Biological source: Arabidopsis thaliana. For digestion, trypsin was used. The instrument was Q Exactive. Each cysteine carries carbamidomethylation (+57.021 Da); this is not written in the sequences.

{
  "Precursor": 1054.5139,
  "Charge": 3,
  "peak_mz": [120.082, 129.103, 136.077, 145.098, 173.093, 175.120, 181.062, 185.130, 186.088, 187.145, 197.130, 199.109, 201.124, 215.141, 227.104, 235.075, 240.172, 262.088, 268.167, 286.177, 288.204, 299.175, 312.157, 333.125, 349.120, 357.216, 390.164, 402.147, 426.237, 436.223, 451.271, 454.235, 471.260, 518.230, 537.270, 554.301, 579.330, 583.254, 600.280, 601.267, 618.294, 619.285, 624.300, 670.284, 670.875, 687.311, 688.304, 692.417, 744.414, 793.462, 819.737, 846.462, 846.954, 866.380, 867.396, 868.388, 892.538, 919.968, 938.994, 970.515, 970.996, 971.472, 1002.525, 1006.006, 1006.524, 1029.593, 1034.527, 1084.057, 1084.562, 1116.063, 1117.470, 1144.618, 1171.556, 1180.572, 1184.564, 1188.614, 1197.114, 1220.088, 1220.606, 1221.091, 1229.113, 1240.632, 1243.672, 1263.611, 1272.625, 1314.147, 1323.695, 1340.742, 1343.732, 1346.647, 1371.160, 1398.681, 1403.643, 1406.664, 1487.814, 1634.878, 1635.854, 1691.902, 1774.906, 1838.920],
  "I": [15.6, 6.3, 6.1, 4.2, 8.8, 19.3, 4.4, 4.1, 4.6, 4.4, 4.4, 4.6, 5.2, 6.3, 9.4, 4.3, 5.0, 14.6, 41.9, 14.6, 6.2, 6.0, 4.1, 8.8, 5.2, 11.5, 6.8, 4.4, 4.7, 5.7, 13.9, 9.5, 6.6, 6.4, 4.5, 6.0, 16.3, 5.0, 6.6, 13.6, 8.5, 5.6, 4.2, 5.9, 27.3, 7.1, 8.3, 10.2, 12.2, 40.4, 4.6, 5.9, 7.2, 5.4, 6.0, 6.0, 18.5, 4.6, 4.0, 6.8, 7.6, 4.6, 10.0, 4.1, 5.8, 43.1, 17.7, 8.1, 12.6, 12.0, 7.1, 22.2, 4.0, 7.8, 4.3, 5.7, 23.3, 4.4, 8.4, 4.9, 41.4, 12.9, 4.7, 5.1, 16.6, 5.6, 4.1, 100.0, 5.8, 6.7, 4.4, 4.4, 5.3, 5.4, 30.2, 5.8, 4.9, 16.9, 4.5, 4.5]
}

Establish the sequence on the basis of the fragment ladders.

Neutral mass 3160.520 Da (precursor m/z 1054.5139, 3+).

y ladder, starting at 19.018 for water plus a proton, read from the C-terminus:
y1 175.120: +156.102 = R
y2 288.204: +113.084 = L/I
y3 451.271: +163.067 = Y
y4 579.330: +128.059 = Q
y5 692.417: +113.087 = L/I
y6 793.462: +101.045 = T
y7 892.538: +99.076 = V
y8 1029.593: +137.055 = H
y9 1144.618: +115.025 = D
y10 1243.672: +99.054 = V
y11 1340.742: +97.070 = P
y12 1487.814: +147.072 = F
y13 1634.878: +147.064 = F
y14 1691.902: +57.024 = G
y15 1838.920: +147.018 = M(+15.99)
Final y -> MH+: 1322.61 = residues left unassigned

The b ions, taken from the N-terminus, build up from a proton (1.007):
b2 173.093: +172.086 = a gap (could be A + T, in either order)
b3 286.177: +113.084 = L/I
b4 357.216: +71.039 = A
b5 471.260: +114.044 = N
b6 618.294: +147.034 = M(+15.99)

Given the precursor mass, the b ion at 618.294 and the y ion at 1838.920 break bonds that are 705.32 apart: residues left unassigned

Reading, N- to C-terminus: (172.086 Da)LANM(+15.99)(705.32 Da)M(+15.99)GFFPVDHVTLQYLR (unresolved stretches are given as masses). Mass does not tell L from I, so L stands for either.

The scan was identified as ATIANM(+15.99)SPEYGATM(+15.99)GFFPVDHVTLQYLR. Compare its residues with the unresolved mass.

172.086 Da is AT, whose residues add up to 172.085.
705.32 Da is SPEYGAT, whose residues add up to 705.297.
Whole peptide: calculated 3160.500 Da, measured 3160.520.

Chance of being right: 99%
Fragment ions:
| m/z | ion |
|---|---|
| 120.082 | Imm-F |
| 136.077 | Imm-Y |
| 145.098 | a2 |
| 173.093 | b2 |
| 175.120 | y1 |
| 185.130 | int(IA) |
| 186.088 | int(AN) |
| 187.145 | int(TI-CO) |
| 197.130 | int(PV) |
| 199.109 | int(PE-CO) |
| 201.124 | int(VT) |
| 215.141 | int(TI) |
| 227.104 | int(PE) |
| 235.075 | int(M(+15.99)S) |
| 262.088 | int(NM(+15.99)) |
| 268.167 | b3-H2O |
| 286.177 | b3 |
| 288.204 | y2 |
| 299.175 | int(IAN) |
| 312.157 | int(PVD) |
| 333.125 | int(ANM(+15.99)) |
| 349.120 | int(NM(+15.99)S) |
| 357.216 | b4 |
| 451.271 | y3 |
| 454.235 | b5-NH3 |
| 471.260 | b5 |
| 518.230 | int(PEYGA) |
| 554.301 | b6-CH4SO |
| 579.330 | y4 |
| 600.280 | b6-H2O |
| 601.267 | b6-NH3 |
| 618.294 | b6 |
| 670.875 | y11++ |
| 687.311 | b7-H2O |
| 688.304 | b7-NH3 |
| 692.417 | y5 |
| 744.414 | y12++ |
| 793.462 | y6 |
| 846.462 | y14++ |
| 892.538 | y7 |
| 919.968 | y15++ |
| 1002.525 | y18-CH4SO++ |
| 1006.006 | y17++ |
| 1029.593 | y8 |
| 1034.527 | y18++ |
| 1084.057 | y19-CH4SO++ |
| 1084.562 | y19-CH4SO++ isotope |
| 1116.063 | y19++ |
| 1144.618 | y9 |
| 1180.572 | y20++ |
| 1197.114 | y21-CH4SO++ |
| 1220.088 | y21-H2O++ |
| 1220.606 | y21-NH3++ |
| 1229.113 | y21++ |
| 1240.632 | y22-CH4SO++ |
| 1243.672 | y10 |
| 1263.611 | y22-H2O++ |
| 1272.625 | y22++ |
| 1323.695 | y11-NH3 |
| 1340.742 | y11 |
| 1487.814 | y12 |
| 1634.878 | y13 |
| 1691.902 | y14 |
| 1838.920 | y15 |